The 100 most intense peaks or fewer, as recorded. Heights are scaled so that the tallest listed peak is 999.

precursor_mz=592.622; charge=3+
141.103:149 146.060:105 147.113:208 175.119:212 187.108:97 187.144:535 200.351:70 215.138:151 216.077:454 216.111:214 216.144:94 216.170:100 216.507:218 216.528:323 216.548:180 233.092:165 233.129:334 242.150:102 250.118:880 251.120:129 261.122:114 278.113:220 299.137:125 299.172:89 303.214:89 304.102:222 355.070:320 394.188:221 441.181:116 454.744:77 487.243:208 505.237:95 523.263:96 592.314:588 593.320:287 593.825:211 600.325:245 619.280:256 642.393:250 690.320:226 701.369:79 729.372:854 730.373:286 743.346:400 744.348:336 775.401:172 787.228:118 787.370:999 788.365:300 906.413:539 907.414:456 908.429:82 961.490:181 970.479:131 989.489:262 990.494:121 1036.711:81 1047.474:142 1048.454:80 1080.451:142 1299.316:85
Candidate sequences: {"RMQALEPYPANENSR": "almost certain, 99%"}
Modified residues: none
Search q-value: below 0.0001
From protein: mRNA cap guanine-N(7) methyltransferase (RNMT, A6H761)
Position in protein: 415-429
Observed mass: 1774.844 Da
Order not shown by the fragments: R1-A4, P7-Y8, E12-S14
Peaks accounted for:
- 787.370: y7
- 729.372: b6
- 730.373: b6 iso1
- 989.489: b8
- 619.280: y5
- 600.325: b5
- 690.320: y6
- 394.188: y7²⁺
- 175.119: y1
- 487.243: b4
- 961.490: a8
- 990.494: b8 iso1
- 505.237: y4

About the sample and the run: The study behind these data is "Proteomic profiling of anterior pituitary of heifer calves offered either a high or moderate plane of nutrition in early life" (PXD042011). The sample derives from Bos taurus. Experimental condition: material: anterior pituitary; time: 21 weeks of age. Enzymatic digestion was performed using trypsin. The mass spectrometer used was Q Exactive HF, with HCD as the fragmentation method.